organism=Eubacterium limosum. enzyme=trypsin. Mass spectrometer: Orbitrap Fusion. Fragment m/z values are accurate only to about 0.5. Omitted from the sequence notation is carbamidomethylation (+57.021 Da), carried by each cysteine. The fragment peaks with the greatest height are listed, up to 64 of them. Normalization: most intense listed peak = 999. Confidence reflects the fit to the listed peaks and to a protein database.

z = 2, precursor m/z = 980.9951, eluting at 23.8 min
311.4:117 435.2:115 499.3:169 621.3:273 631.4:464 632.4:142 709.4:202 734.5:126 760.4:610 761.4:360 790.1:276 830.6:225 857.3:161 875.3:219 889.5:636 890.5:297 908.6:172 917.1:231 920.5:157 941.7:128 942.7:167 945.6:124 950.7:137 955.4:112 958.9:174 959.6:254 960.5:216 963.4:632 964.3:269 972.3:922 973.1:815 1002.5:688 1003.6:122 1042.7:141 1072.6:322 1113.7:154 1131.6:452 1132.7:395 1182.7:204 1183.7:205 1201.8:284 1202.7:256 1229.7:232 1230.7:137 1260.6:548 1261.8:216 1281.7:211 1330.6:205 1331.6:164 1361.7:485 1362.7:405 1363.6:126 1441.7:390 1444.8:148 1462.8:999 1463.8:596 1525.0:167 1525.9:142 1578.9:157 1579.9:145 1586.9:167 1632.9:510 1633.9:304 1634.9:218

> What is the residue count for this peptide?
Peptide length = 17 residues.

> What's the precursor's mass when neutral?
1959.976 Da, obtained as 2 × (m/z − 1.00728).

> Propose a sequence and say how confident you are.
KAEGLTTEELEEQQSLR
Probability correct: 0.99

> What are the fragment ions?
b5 = 499.3; y5 = 631.4; y5 isotope = 632.4; y6 = 760.4; y6 isotope = 761.4; b8 = 830.6; y7 = 889.5; y7 isotope = 890.5; y16²⁺ = 917.1; b9 = 959.6; p-H2O²⁺ = 972.3; y8 = 1002.5; y8 isotope = 1003.6; b10 = 1072.6; y9 = 1131.6; y9 isotope = 1132.7; b11-H2O = 1183.7; y10 = 1260.6; y10 isotope = 1261.8; b12 = 1330.6; b12 isotope = 1331.6; y11 = 1361.7; y11 isotope = 1362.7; b13-NH3 = 1441.7; y12-H2O = 1444.8; y12 = 1462.8; y12 isotope = 1463.8; b14 = 1586.9; y14 = 1632.9; y14 isotope = 1633.9

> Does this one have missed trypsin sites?
The sequence shows 1: after K1.

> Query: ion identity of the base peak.
m/z 1462.8 represents y12, namely the last 12 residues (TTEELEEQQSLR), charge 1+.